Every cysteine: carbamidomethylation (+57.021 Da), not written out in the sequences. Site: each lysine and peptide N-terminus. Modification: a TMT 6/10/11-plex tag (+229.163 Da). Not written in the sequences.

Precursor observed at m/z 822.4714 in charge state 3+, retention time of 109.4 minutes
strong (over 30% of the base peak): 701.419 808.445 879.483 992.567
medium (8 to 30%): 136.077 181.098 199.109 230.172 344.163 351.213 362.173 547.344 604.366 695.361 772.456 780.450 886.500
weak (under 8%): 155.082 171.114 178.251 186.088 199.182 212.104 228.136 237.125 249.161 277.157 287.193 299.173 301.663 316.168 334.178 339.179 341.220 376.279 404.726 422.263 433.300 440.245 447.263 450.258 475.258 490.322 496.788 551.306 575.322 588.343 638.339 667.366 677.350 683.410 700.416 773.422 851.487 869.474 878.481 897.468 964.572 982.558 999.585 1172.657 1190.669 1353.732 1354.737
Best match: GYTSGLAIPTYIINAPGGGGK, secure
Formula: C107[13C]8H183N25[15N]2O32 | Calculated mass: 2464.3732 Da | Bond coverage: 19 of 20 | Protein match: Lysine 2,3-aminomutase YodO family protein (Dhaf_1337, B8G275) | Location: 362-382 | Organism: Desulfitobacterium hafniense | Order not fixed by the main ion series: P9-T10
Ion assignments:
imm(Y): 136.077
PG internal: 155.082
GL internal: 171.114
PT-H2O internal: 181.098
NA internal: 186.088
PT internal: 199.109
PGG internal: 212.104
IN internal: 228.136
whole tag: 230.172
YI-CO internal: 249.161
YI internal: 277.157
b1: 287.193
INA internal: 299.173
IIN internal: 341.220
PTY-H2O internal: 344.163
y6 2+: 351.213
PTY internal: 362.173
y1: 376.279
a2: 422.263
y2: 433.300
b2: 450.258
IPTY internal: 475.258
y3: 490.322
y4: 547.344
b3: 551.306
PTYII internal: 588.343
y5: 604.366
b4: 638.339
a5: 667.366
b5-H2O: 677.350
b5: 695.361
y6: 701.419
y7: 772.456
a6: 780.450
b6: 808.445
a7: 851.487
y8-NH3: 869.474
b7: 879.483
y8: 886.500
a8: 964.572
y9-NH3: 982.558
b8: 992.567
y9: 999.585
b10-H2O: 1172.657
b10: 1190.669
b11: 1353.732
b11 13C: 1354.737

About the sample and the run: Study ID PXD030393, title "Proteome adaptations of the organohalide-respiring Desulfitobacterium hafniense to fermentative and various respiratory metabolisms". This one is from Desulfitobacterium hafniense DCB-2. The digestion used trypsin. Which instrument and fragmentation? Orbitrap Fusion Lumos and HCD.